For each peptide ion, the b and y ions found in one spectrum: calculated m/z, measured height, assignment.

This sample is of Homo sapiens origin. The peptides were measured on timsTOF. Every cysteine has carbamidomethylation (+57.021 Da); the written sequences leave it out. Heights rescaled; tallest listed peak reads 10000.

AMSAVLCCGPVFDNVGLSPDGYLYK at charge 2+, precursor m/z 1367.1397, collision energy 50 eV
(310.18, 8467) (y2); (573.31, 6665) (b6); (643.34, 6938) (y5); (733.34, 5947) (b7); (855.42, 4775) (y7); (893.37, 8740) (b8); (942.46, 3965) (y8); (950.39, 7930) (b9);
(1055.54, 10000) (y9); (1112.56, 3333) (y10); (1146.51, 5405) (b11); (1325.67, 8560) (y12); (1440.70, 4233) (y13); (1587.77, 4324) (y14); (1621.72, 8828) (b15); (1678.74, 5586) (b16)

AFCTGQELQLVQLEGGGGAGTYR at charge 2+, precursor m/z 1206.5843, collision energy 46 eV
(496.25, 9111) (y4); (624.31, 10000) (y6); (665.27, 3708) (b6); (738.35, 3953) (y8); (795.37, 5806) (y9); (924.42, 4919) (y10); (1037.50, 8789) (y11); (1148.54, 2258) (b10);
(1165.56, 7661) (y12); (1247.61, 2903) (b11); (1264.63, 3225) (y13); (1375.67, 3872) (b12); (1377.71, 5405) (y14); (1488.75, 4678) (b13); (1617.79, 2419) (b14)

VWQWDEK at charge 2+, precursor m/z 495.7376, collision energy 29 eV
(276.16, 6187) (y2); (286.15, 6929) (b2); (391.18, 4009) (y3); (414.21, 4158) (b3); (577.26, 10000) (y4); (600.29, 3613) (b4); (705.32, 8218) (y5); (715.32, 3911) (b5);
(844.36, 3118) (b6); (891.40, 9111) (y6)

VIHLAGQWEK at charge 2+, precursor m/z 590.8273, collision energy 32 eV
(276.16, 3420) (y2); (350.22, 4709) (b3); (462.23, 3806) (y3); (463.30, 3484) (b4); (534.34, 3677) (b5); (590.29, 10000) (y4); (591.36, 5869) (b6); (647.31, 2710) (y5);
(718.35, 6450) (y6); (719.42, 7808) (b7); (831.44, 6450) (y7); (905.50, 5225) (b8); (968.49, 5161) (y8)

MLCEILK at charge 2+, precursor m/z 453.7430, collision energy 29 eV
(245.13, 5396) (b2); (260.20, 3035) (y2); (373.28, 6909) (y3); (405.16, 6123) (b3); (502.32, 3877) (y4); (534.21, 2247) (b4); (662.35, 4719) (y5); (775.44, 10000) (y6)

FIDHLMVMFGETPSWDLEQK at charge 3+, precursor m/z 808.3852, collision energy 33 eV
(261.16, 1672) (b2); (275.17, 3313) (y2); (404.21, 2384) (y3); (453.22, 3096) (y7++); (494.24, 2632) (b8++); (501.75, 2878) (y8++); (513.25, 867) (b4); (517.30, 2043) (y4);
(552.27, 3157) (y9++); (567.78, 3374) (b9++); (596.29, 5791) (b10++); (626.33, 3438) (b5); (632.33, 1951) (y5); (645.30, 3933) (y11++); (660.81, 5850) (b11++); (711.33, 7183) (b12++);
(718.84, 2322) (y12++); (757.37, 1146) (b6); (803.38, 2664) (b14++); (818.40, 2198) (y6); (856.44, 1796) (b7); (905.44, 3281) (y7); (987.48, 1826) (b8); (1002.49, 10000) (y8);
(1010.47, 1548) (b17++); (1082.00, 1300) (y18++); (1103.54, 1362) (y9); (1134.55, 1393) (b9); (1191.57, 1733) (b10); (1232.58, 1300) (y10); (1289.60, 1610) (y11); (1320.61, 1610) (b11);
(1421.66, 2013) (b12)